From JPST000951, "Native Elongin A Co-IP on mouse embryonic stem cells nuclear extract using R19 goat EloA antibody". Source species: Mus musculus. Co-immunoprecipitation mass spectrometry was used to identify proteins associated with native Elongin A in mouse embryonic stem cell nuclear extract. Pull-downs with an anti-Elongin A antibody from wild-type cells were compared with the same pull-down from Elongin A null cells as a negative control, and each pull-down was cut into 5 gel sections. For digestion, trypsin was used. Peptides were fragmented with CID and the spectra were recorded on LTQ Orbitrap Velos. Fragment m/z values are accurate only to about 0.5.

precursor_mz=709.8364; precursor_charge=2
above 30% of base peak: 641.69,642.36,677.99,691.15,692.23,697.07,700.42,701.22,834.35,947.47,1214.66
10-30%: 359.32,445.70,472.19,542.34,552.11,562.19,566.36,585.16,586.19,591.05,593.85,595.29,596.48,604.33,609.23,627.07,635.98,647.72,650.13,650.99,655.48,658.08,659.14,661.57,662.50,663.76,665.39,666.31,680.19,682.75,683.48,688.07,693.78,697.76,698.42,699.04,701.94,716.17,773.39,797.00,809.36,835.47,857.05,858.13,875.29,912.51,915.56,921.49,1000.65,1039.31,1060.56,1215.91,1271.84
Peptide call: DDQLLDDGKTLGE (prob. 0.99)
Modified residues: none; Molecular formula: C58H95N15O26; Mass error: +0.7 ppm; Matched intensity: 16%; Cleavages seen: 5 of 12; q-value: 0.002; Protein match: Elongin-B (Elob, P62869); Protein positions: 47-59; Species: Mus musculus; Precursor neutral mass: 1417.658 Da
Fragment annotation: 834.35 [y8+], 947.47 [y9+], 1214.66 [b11+], 604.33 [y6+], 585.16 [b5+], 472.19 [b4+], 835.47 [y8+ iso1], 1060.56 [y10+]